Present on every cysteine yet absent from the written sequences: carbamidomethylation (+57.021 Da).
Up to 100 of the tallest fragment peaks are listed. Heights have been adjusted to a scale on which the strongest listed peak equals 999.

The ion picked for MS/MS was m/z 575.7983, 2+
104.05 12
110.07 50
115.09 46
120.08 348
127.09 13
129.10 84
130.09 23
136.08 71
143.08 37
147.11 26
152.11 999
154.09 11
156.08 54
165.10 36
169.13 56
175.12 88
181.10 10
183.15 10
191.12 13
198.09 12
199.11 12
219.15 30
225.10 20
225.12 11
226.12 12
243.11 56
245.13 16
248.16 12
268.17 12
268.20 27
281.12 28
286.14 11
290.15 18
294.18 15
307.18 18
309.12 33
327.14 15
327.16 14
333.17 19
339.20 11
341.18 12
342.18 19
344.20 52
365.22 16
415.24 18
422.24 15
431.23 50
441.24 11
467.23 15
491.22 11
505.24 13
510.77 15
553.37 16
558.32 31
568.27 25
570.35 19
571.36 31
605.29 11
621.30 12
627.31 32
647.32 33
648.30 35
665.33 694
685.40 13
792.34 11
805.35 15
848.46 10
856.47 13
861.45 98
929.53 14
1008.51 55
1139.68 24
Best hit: AAFK(cr)PTYER 0.99
Chemical formula: C54H79N13O15
Mass error: +0.2 ppm
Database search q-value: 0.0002
Measured neutral mass: 1149.582 Da
Order taken from the database: Y7-E8
Labelled peaks:
115.09,a2
120.08,immonium F
136.08,immonium Y
143.08,b2
175.12,y1
181.10,internal-PT-H2O
199.11,internal-PT
290.15,b3
294.18,internal-K(cr)P
333.17,y5²⁺
344.20,internal-FK(cr)
415.24,internal-AFK(cr)
431.23,y6²⁺
467.23,y3
491.22,internal-PTYE
568.27,y4
647.32,y5-H2O
648.30,y5-NH3
665.33,y5
861.45,y6
1008.51,y7

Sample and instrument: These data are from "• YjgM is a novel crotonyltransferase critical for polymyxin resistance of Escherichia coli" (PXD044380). Biological source: Escherichia coli. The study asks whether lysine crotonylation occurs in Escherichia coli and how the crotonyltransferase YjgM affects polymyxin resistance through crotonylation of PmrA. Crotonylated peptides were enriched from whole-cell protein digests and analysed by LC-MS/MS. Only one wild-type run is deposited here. Experimental condition: material: whole-cell protein; genotype: wild type; extract: crotonyl-lysine peptide enrichment. The proteins were cleaved with trypsin. Spectra were acquired by HCD fragmentation; the instrument was Q Exactive.